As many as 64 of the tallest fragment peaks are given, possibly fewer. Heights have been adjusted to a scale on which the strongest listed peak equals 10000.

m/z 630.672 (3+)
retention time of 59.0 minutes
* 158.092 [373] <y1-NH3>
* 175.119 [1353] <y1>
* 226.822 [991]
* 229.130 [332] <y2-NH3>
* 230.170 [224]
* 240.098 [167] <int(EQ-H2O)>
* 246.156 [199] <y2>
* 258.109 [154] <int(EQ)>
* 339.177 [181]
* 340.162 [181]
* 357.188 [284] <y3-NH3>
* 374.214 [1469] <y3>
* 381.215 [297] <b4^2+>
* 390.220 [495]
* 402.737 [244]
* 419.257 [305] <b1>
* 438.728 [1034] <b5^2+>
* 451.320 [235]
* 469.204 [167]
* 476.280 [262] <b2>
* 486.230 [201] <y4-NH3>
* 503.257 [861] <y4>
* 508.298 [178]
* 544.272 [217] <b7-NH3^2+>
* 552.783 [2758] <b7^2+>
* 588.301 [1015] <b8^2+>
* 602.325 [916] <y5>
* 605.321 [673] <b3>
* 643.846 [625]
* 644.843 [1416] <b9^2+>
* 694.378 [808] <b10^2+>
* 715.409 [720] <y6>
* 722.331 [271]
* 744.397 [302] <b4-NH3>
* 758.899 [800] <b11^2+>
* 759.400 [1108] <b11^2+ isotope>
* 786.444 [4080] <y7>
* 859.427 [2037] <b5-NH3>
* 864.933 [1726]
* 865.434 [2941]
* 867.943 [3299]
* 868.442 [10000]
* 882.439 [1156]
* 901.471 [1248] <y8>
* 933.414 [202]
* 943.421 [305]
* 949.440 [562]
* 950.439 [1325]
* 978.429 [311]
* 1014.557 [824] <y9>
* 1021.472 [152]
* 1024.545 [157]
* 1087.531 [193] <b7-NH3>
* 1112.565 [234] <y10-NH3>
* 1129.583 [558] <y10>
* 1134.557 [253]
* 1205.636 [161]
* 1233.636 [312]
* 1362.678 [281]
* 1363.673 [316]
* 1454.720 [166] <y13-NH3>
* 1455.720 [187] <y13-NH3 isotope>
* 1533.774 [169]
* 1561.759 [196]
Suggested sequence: (tmtpro)-NGERDIDALVEQAR (0.99)
PTMs: a TMTpro tag on the N-terminus; Elemental formula: C72[13C]7H133N23[15N]2O28; Monoisotopic mass: 1888.9927 Da; Matched intensity: 50%; Backbone bonds with an ion: 13 of 13; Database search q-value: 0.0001; Measured neutral mass: 1888.994 Da

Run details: Proteins were proteolysed with trypsin. Acquisition instrument: Orbitrap Fusion Lumos.